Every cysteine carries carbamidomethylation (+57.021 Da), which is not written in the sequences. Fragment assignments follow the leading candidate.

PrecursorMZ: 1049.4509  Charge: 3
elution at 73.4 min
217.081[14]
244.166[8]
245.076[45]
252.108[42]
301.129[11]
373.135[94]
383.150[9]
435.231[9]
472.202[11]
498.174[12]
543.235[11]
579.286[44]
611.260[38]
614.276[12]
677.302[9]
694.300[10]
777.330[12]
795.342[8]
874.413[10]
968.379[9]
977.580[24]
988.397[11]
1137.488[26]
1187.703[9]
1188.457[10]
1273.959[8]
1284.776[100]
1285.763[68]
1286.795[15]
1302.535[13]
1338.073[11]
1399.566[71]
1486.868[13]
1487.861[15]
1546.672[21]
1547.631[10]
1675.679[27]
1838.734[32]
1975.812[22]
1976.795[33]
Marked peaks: y5 (579.286), y8 (968.379), y10 (1188.457), y11 (1302.535), y12 (1399.566), y14 (1675.679), y15 (1838.734), y16 (1975.812), y16^2 (988.397), b2 (245.076), b3 (373.135), b4 (472.202), b5 (543.235), b6 (614.276), b20-H2O^2 (1137.488), a2 (217.081), internal HY (301.129), internal PTVH (435.231)
Likeliest peptide: DEQVAAQMPTVHYEFPNGYNCDFGAER via the M+1 peak [likely]; or DEQVAAQ[Deamidated]MPTVHYEFPNGYNCDFGAER [unlikely]
The extra dalton could be deamidation or an isotope peak.
Precursor neutral mass: 3145.331 Da (M+1 peak)

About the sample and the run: The sample was obtained from Homo sapiens. Leukocyte subsets isolated from blood by positive magnetic enrichment of CD14, CD4, CD8, CD19 and CD56; quantitative proteome analysis by LC-MS/MS on a Q Exactive. Experimental condition: clinical group: rheumatoid arthritis; material: CD4+ T cells; method: LC-MS/MS Q Exactive. How were the ions fragmented? By HCD.